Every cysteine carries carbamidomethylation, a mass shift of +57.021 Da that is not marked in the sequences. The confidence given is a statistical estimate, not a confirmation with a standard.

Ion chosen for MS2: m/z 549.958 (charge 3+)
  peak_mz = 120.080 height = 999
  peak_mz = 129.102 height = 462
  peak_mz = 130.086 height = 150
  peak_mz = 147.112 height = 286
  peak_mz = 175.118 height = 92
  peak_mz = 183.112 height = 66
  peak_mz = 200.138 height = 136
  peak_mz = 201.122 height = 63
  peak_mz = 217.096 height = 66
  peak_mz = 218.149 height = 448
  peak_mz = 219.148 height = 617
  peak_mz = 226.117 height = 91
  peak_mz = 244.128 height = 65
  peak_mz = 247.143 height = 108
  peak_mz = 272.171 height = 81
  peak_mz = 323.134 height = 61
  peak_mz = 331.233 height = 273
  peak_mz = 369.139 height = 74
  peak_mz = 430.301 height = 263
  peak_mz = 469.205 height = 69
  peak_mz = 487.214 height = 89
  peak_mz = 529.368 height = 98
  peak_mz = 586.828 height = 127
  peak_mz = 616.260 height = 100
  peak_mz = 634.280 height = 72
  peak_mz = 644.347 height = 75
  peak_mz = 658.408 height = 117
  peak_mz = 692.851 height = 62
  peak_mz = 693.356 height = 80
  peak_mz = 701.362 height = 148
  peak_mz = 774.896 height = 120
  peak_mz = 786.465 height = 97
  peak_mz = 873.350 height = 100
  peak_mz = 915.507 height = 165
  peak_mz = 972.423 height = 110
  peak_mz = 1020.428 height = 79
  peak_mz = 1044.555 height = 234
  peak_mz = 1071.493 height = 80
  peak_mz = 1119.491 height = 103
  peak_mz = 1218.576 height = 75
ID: VFNDKEEQEVVIAK (high, 99%)
PTMs: none
Explained intensity: 82%
Backbone bonds with an ion: 13 of 13
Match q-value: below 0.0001
Precursor neutral mass: 1646.852 Da
Fragment matches: {"120.080": "imm. F", "129.102": "y(1)-H2O", "130.086": "y(1)-NH3", "147.112": "y(1)", "200.138": "y(2)-H2O", "201.122": "y(2)-NH3", "218.149": "y(2)", "219.148": "a(2)", "244.128": "internal-DK", "247.143": "b(2)", "331.233": "y(3)", "430.301": "y(4)", "487.214": "b(8)-NH3^2", "529.368": "y(5)", "586.828": "y(10)^2", "644.347": "y(11)^2", "658.408": "y(6)", "692.851": "y(12)-NH3^2", "693.356": "y(12)-NH3^2 M+1", "701.362": "y(12)^2", "774.896": "y(13)^2", "786.465": "y(7)", "915.507": "y(8)", "1044.555": "y(9)", "1119.491": "b(9)"}

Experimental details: The sample originates from Mytilus edulis. Sample details: material: digestive gland mitochondria; extract: phosphoprotein enrichment; treatment: normoxic control. enzyme=trypsin. Run on Q Exactive.